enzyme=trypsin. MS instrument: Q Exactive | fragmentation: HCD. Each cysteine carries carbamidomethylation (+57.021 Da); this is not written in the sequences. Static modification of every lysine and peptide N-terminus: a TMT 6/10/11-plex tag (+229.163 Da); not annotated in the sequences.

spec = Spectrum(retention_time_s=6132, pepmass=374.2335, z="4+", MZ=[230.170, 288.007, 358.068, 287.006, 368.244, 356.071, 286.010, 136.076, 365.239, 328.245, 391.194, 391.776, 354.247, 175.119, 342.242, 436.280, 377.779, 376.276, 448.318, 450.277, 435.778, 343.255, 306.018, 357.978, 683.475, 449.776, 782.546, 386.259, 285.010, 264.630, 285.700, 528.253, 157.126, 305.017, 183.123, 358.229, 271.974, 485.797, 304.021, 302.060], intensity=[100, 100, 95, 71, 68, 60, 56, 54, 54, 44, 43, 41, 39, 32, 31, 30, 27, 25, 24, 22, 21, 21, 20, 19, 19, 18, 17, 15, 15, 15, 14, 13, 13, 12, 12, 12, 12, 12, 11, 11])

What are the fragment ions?
y1 = 175.119, tag ion = 230.170, y4 2+ = 264.630, b3 2+ = 285.700, b4 2+ = 342.242, y3 = 391.194, b5 2+ = 391.776, b6 2+ = 448.318, y4 = 528.253, b4 = 683.475, b5 = 782.546

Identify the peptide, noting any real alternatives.
1. RALIVLAHSER: 99%